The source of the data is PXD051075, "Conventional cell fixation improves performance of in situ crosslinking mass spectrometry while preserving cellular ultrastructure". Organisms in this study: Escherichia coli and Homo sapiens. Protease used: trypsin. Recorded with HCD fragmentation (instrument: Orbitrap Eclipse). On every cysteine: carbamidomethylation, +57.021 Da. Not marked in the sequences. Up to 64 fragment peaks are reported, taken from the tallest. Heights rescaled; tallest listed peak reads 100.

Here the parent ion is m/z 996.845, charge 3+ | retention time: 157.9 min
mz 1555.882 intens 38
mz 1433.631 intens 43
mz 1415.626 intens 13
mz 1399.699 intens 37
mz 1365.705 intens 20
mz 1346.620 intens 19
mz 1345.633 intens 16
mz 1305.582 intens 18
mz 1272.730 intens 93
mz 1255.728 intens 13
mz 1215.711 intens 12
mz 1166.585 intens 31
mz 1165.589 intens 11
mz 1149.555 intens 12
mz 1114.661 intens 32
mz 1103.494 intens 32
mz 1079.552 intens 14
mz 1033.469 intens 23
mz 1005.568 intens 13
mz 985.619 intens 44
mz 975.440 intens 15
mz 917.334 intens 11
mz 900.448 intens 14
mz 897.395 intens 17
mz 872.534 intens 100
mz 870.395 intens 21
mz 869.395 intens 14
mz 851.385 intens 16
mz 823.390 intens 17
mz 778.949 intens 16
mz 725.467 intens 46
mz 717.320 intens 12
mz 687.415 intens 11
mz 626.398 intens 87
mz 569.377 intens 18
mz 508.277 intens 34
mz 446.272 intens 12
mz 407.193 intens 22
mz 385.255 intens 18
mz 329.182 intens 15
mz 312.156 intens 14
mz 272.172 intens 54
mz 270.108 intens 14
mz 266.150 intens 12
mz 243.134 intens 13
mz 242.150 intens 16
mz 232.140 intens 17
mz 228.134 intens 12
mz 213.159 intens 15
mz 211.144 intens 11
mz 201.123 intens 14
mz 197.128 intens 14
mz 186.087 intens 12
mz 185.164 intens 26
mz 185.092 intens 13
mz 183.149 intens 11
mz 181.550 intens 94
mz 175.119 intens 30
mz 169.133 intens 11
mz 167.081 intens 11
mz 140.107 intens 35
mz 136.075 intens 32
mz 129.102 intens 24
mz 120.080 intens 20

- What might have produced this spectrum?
  1. YGGPPPDSVYSGQQPSVGTEIFVGK(+56.03)IPR, probability 90%

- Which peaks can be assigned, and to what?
  imm F 120.080, imm Y 136.075, int. PS-H2O 167.081, y1+ 175.119, int. IP-CO 183.149, int. PS 185.092, int. GQ 186.087, int. IP 211.144, int. GK(+56.03) 242.150, int. EI 243.134, y2+ 272.172, y3+ 385.255, int. PPPD 407.193, y4+ 569.377, y5+ 626.398, y6+ 725.467, b9+ 870.395, y7+ 872.534, y8+ 985.619, b10+ 1033.469, y9+ 1114.661, y10+ 1215.711, y11+ 1272.730, b13+ 1305.582, b14-H2O+ 1415.626, b14+ 1433.631, y14+ 1555.882

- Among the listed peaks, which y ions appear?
  y1, y2, y3, y4, y5, y6, y7, y8, y9, y10, y11 and y14.

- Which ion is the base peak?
  The peak at m/z 872.534 is y7+: the last 7 residues (FVGKIPR), charge 1+.